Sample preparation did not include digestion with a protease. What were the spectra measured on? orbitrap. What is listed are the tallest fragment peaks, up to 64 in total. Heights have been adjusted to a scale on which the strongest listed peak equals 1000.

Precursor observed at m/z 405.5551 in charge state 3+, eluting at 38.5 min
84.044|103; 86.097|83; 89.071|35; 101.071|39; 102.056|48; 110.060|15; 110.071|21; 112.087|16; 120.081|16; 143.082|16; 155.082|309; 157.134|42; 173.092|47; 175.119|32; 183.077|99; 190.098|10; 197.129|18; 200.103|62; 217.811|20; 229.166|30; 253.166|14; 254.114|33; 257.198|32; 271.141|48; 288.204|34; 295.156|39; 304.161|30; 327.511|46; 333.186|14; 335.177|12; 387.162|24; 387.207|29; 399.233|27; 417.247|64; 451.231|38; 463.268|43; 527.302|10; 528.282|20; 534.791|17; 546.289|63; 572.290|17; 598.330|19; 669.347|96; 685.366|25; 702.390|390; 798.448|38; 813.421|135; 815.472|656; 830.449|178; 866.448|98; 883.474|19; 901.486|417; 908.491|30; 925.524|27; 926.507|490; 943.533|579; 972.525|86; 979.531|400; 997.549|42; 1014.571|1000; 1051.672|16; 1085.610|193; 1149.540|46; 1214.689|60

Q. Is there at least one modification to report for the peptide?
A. No, none.

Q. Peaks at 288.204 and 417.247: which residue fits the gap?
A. The separation is 129.043, consistent with glutamate (E) at residue mass 129.043.

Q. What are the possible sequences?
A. EAAQLREERL, near certain

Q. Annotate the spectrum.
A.
* 84.044 = E-H2O immonium
* 86.097 = L/I immonium
* 101.071 = Q immonium
* 102.056 = a1+
* 112.087 = R-NH3 immonium
* 143.082 = AA internal
* 173.092 = a2+
* 183.077 = b2-H2O+
* 200.103 = AQ internal
* 254.114 = b3-H2O+
* 271.141 = AAQ internal
* 288.204 = y2+
* 399.233 = y3-H2O+
* 417.247 = y3+
* 463.268 = y7-H2O++
* 528.282 = y4-H2O+
* 534.791 = y9-NH3++
* 546.289 = y4+
* 685.366 = y5-NH3+
* 702.390 = y5+
* 798.448 = y6-NH3+
* 815.472 = y6+
* 925.524 = y7-H2O+
* 926.507 = y7-NH3+
* 943.533 = y7+
* 997.549 = y8-NH3+
* 1014.571 = y8+
* 1085.610 = y9+

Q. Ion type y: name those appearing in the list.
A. y2, y3, y4, y5, y6, y7, y8 and y9.

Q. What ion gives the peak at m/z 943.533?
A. m/z 943.533 represents y7+, namely the last 7 residues (QLREERL), charge 1+.

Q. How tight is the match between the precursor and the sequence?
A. Since the calculated m/z is 405.5544, the error works out to +1.6 ppm.

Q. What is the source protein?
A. Elongation factor 1-delta (EEF1D, P29692), residues 170 to 179.